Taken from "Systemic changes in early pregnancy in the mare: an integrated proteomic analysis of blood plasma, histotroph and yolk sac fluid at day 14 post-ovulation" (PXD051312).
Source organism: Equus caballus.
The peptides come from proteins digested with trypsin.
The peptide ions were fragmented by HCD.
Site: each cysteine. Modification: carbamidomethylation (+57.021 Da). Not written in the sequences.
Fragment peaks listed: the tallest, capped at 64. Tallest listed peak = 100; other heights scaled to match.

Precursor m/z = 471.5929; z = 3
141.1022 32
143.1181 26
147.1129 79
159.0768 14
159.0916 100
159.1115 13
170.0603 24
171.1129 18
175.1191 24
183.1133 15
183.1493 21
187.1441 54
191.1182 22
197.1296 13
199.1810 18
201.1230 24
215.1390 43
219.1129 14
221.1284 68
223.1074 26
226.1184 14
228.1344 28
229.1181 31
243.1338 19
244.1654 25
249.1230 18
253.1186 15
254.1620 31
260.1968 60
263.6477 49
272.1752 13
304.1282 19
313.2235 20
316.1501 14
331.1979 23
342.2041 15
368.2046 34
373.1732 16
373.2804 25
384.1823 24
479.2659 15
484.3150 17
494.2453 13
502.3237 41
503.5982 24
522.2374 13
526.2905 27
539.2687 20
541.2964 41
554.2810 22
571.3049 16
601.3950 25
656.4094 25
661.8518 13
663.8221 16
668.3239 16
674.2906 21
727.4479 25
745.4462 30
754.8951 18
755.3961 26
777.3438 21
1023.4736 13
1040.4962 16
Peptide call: PRNWNGSVEILK 99%
Modifications: none | Elemental formula: C63H101N19O18 | Mass error: -0.2 ppm | Protein: protein-glutamine gamma-glutamyltransferase (TGM3, F6YMM5) | Position in protein: 248-259 | Measured neutral mass: 1411.757 Da
Fragment matches: 147.11 y(1); 159.09 imm W; 187.14 y(3)^2; 254.16 b(2); 260.20 y(2); 316.15 internal-SVE; 342.20 internal-VEI; 368.20 b(3); 373.17 internal-GSVE; 373.28 y(3); 484.32 y(4)-H2O; 502.32 y(4); 526.29 a(4); 554.28 b(4); 571.30 y(10)-H2O^2; 601.40 y(5); 668.32 b(5); 745.45 y(7); 1023.47 b(9)-NH3; 1040.50 b(9)